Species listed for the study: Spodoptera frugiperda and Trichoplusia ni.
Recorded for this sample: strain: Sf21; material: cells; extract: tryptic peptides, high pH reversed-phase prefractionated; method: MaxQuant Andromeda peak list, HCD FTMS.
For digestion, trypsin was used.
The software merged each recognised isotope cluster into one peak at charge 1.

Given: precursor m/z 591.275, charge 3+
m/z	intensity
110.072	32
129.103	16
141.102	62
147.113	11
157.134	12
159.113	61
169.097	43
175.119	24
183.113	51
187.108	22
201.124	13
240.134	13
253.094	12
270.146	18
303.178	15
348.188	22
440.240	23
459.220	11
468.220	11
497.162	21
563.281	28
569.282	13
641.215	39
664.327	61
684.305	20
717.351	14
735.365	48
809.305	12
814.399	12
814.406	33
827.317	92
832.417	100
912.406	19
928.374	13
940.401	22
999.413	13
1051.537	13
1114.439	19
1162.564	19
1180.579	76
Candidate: SVGSHDEDIPATSQNSK 99%
Formula: C71H114N22O31
Calculated mass: 1770.8020 Da
Explained intensity: 61%
Neutral mass: 1770.803 Da
Peak labels: 110.072 (immonium H); 129.103 (y1-18); 147.113 (y1); 159.113 (a2); 169.097 (b2-18); 187.108 (b2); 253.094 (int HD); 270.146 (int PAT); 348.188 (y3); 459.220 (y4-17); 468.220 (b5); 497.162 (int HDED); 563.281 (y5); 664.327 (y6); 717.351 (y7-18); 735.365 (y7); 809.305 (b8-18); 814.406 (y8-18); 827.317 (b8); 832.417 (y8); 912.406 (a9); 940.401 (b9)